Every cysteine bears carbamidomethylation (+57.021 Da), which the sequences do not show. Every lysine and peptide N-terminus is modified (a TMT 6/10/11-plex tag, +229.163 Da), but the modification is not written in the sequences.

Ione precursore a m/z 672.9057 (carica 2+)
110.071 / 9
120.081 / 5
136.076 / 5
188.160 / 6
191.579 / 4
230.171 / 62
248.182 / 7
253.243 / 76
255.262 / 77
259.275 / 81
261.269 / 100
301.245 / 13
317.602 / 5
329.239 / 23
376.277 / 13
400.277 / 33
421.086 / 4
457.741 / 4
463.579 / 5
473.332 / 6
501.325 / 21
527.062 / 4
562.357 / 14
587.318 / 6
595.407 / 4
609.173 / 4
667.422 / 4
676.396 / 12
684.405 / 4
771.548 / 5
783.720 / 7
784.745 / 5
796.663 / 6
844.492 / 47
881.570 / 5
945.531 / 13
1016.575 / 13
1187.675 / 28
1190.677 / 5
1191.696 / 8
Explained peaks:
* 376.28 = y1
* 562.36 = y2
* 676.40 = y3
* 844.49 = y5
* 945.53 = y6
* 1016.58 = y7
* 329.24 = b1
* 400.28 = b2
* 501.33 = b3
* 301.25 = a1
* 473.33 = a3
* 230.17 = tag ion
Best hit: VATPANWK
Probability correct: 0.99
Mods: only the fixed ones
Precursor error: +0.1 ppm
Share of listed intensity explained: 36%
Cleavages seen: 6 of 7
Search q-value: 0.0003
Taxon: Mytilus galloprovincialis
Residues whose order the peaks leave open: P4-A5

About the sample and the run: The sample was sourced from Mytilus galloprovincialis. The sample: run type: fraction series; material: gills; mixed conditions: control, solvent control (acetone) and TDCPP 10 µg/L at 7 and 28 days; extract: high pH reversed-phase peptide fraction; fraction: fraction 8. Cleaved with trypsin. The data come from LTQ Orbitrap Elite.